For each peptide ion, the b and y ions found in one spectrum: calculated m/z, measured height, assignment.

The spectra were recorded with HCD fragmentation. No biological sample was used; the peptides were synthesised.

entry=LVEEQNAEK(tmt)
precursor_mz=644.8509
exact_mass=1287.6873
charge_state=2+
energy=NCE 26
[213.160:0.490] [b2] [342.202:0.190] [b3] [376.276:0.560] [y1] [409.732:0.140] [y5²⁺] [471.245:0.160] [b4] [474.253:0.060] [y6²⁺] [505.318:1.000] [y2] [538.775:0.350] [y7²⁺]
[576.355:0.550] [y3] [588.309:0.090] [y8²⁺] [599.304:0.160] [b5] [690.398:0.790] [y4] [713.346:0.110] [b6] [784.384:0.110] [b7] [818.457:0.410] [y5] [913.426:0.080] [b8]
[947.500:0.330] [y6] [1076.542:0.430] [y7]
END

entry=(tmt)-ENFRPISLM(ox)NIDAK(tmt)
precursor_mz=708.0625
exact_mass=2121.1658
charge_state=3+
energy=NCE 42
[359.213:0.220] [b1] [376.276:0.380] [y1] [388.716:0.180] [b4²⁺] [437.243:0.030] [b5²⁺] [447.313:1.000] [y2] [473.256:0.270] [b2] [493.785:0.030] [b6²⁺] [537.301:0.110] [b7²⁺]
[562.340:0.440] [y3] [593.843:0.090] [b8²⁺] [620.324:0.150] [b3] [667.360:0.020] [b9²⁺] [675.424:0.090] [y4] [776.425:0.060] [b4] [789.467:0.110] [y5] [986.562:0.020] [b6]
[1186.678:0.020] [b8] [1746.905:0.010] [b13]
END

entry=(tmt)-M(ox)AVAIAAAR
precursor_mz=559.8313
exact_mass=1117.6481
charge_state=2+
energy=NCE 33
[175.119:1.000] [y1] [246.156:0.050] [y2] [317.193:0.030] [y3] [377.206:0.230] [b1] [388.230:0.080] [y4] [448.243:0.070] [b2] [501.314:0.080] [y5] [547.311:0.140] [b3]
[572.352:0.240] [y6] [618.348:0.190] [b4] [671.420:0.160] [y7] [731.432:0.140] [b5] [742.457:0.470] [y8] [802.469:0.140] [b6] [873.507:0.130] [b7] [944.544:0.100] [b8]
END

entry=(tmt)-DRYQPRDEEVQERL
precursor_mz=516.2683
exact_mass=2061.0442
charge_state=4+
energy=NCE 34
[132.102:0.080] [y1] [251.153:0.310] [b2²⁺] [273.156:0.030] [y4²⁺] [288.203:0.320] [y2] [322.690:0.040] [y5²⁺] [332.684:0.050] [b3²⁺] [345.197:0.200] [b1] [349.196:0.140] [b6³⁺]
[387.539:1.000] [b7³⁺] [396.714:0.200] [b4²⁺] [417.246:0.280] [y3] [430.553:0.540] [b8³⁺] [445.240:0.030] [b5²⁺] [473.567:0.840] [b9³⁺] [506.590:0.320] [b10³⁺] [523.291:0.040] [b6²⁺]
[545.304:0.670] [y4] [549.276:0.450] [b11³⁺] [573.292:0.240] [y13³⁺] [580.804:0.050] [b7²⁺] [587.297:0.030] [y9²⁺] [592.290:0.390] [b12³⁺] [635.823:0.150] [y10²⁺] [644.373:0.210] [y5]
[664.362:0.040] [b3] [699.852:0.030] [y11²⁺] [709.847:0.080] [b9²⁺] [759.381:0.060] [b10²⁺] [773.415:0.100] [y6] [781.384:0.080] [y12²⁺] [887.932:0.010] [b12²⁺] [902.458:0.080] [y7]
[1017.485:0.020] [y8]
END

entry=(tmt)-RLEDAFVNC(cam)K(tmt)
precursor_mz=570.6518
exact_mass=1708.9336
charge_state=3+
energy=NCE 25
[268.657:0.050] [y2²⁺] [314.703:0.060] [b3²⁺] [325.678:0.190] [y3²⁺] [372.216:1.000] [b4²⁺] [375.212:0.060] [y4²⁺] [376.276:0.230] [y1] [407.735:0.140] [b5²⁺] [481.269:0.530] [b6²⁺]
[530.803:0.830] [b7²⁺] [536.306:0.300] [y2] [587.825:0.380] [b8²⁺] [650.349:0.740] [y3] [667.840:0.110] [b9²⁺] [749.418:0.140] [y4] [814.462:0.070] [b5] [896.486:0.060] [y5]
[961.530:0.170] [b6] [967.523:0.330] [y6] [1060.599:0.060] [b7] [1082.550:0.040] [y7]
END

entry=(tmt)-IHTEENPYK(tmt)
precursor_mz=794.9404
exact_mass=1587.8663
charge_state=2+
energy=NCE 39
[343.254:0.624] [b1] [376.276:0.624] [y1] [480.313:0.468] [b2] [623.817:0.195] [y8²⁺] [636.392:1.000] [y3] [710.403:0.260] [b4] [750.435:0.351] [y4] [839.446:0.299] [b5]
[879.477:0.169] [y5] [953.489:0.351] [b6] [1008.520:0.130] [y6] [1109.568:0.286] [y7] [1246.627:0.273] [y8]
END

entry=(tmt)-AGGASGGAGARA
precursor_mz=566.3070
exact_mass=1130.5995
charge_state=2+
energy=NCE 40
[301.207:0.630] [b1] [358.229:0.220] [b2] [415.250:0.170] [b3] [486.287:0.400] [b4] [521.783:0.380] [b11²⁺] [559.295:0.190] [y7] [573.319:0.190] [b5] [630.341:0.380] [b6]
[646.327:0.160] [y8] [687.362:1.000] [b7] [717.364:0.120] [y9] [758.399:0.400] [b8] [815.421:0.700] [b9] [831.407:0.970] [y11] [886.458:0.200] [b10]
END

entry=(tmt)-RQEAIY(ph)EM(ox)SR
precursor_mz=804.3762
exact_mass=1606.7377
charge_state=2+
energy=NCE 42
[175.119:1.000] [y1] [262.151:0.660] [y2] [386.271:0.550] [b1] [414.250:0.210] [b5²⁺] [514.330:0.150] [b2] [535.765:0.200] [b6²⁺] [600.287:0.110] [b7²⁺] [643.372:0.460] [b3]
[714.410:0.180] [b4] [827.494:0.170] [b5] [1199.566:0.140] [b7]
END

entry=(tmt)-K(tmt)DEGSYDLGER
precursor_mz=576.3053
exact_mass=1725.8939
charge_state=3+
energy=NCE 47
[175.119:0.850] [y1] [181.095:0.010] [y3²⁺] [294.218:0.050] [b1²⁺] [304.162:0.030] [y2] [351.731:0.390] [b2²⁺] [361.183:0.080] [y3] [416.252:0.080] [b3²⁺] [444.763:0.070] [b4²⁺]
[474.267:1.000] [y4] [488.279:0.160] [b5²⁺] [569.811:0.050] [b6²⁺] [589.294:0.050] [y5] [627.324:0.510] [b7²⁺] [702.455:0.030] [b2] [752.357:0.030] [y6] [839.389:0.030] [y7]
[896.411:0.070] [y8] [1025.453:0.070] [y9] [1140.480:0.030] [y10]
END

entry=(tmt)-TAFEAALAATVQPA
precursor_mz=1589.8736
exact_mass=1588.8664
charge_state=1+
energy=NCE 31
[187.108:0.022] [y2] [402.255:0.088] [b2] [749.403:0.483] [b5] [820.440:0.615] [b6] [1004.561:1.000] [b8] [1075.599:0.824] [b9] [1176.646:0.385] [b10] [1275.715:0.077] [b11]
[1403.773:0.231] [b12]
END

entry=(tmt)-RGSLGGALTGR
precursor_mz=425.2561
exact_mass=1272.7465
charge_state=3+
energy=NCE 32
[175.119:0.730] [y1] [193.639:0.190] [b1²⁺] [223.640:0.060] [y4²⁺] [232.140:0.250] [y2] [259.158:0.030] [y5²⁺] [265.666:0.220] [b3²⁺] [322.208:0.040] [b4²⁺] [333.188:0.920] [y3]
[350.719:0.110] [b5²⁺] [379.230:0.540] [b6²⁺] [386.271:0.030] [b1] [414.748:1.000] [b7²⁺]
END

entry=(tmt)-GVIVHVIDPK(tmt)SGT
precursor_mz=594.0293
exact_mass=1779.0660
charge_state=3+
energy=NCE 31
[359.718:0.050] [y5²⁺] [368.239:1.000] [b5²⁺] [386.260:0.040] [b2] [417.774:0.370] [b6²⁺] [474.316:0.060] [b7²⁺] [499.344:0.100] [b3] [531.829:0.260] [b8²⁺] [591.838:0.020] [y9²⁺]
[598.413:0.470] [b4] [621.377:0.020] [y4] [718.430:0.440] [y5] [735.471:0.070] [b5] [833.457:0.150] [y6] [946.541:0.140] [y7] [1045.609:0.040] [y8]
END

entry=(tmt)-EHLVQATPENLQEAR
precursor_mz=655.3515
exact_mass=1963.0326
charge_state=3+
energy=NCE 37
[175.119:0.090] [y1] [246.156:0.140] [y2] [248.639:0.130] [b2²⁺] [305.182:0.340] [b3²⁺] [354.716:0.200] [b4²⁺] [359.213:0.130] [b1] [375.199:0.050] [y3] [418.745:0.470] [b5²⁺]
[454.264:0.100] [b6²⁺] [478.743:0.100] [y8²⁺] [496.272:1.000] [b2] [503.257:0.090] [y4] [504.787:0.010] [b7²⁺] [609.356:0.630] [b3] [616.341:0.070] [y5] [708.424:0.480] [b4]
[730.384:0.230] [y6] [836.483:0.110] [b5] [859.427:0.140] [y7] [907.520:0.060] [b6] [956.480:0.920] [y8] [1008.568:0.020] [b7] [1057.527:0.110] [y9] [1128.564:0.140] [y10]
[1256.623:0.070] [y11]
END

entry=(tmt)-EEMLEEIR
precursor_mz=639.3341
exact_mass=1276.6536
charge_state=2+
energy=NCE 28
[175.119:0.320] [y1] [288.203:1.000] [y2] [359.213:0.130] [b1] [417.246:0.150] [y3] [488.255:0.130] [b2] [619.296:0.120] [b3] [659.372:0.030] [y5] [732.380:0.130] [b4]
[790.413:0.090] [y6] [861.423:0.260] [b5] [919.455:0.070] [y7] [990.465:0.620] [b6] [1103.549:0.070] [b7]
END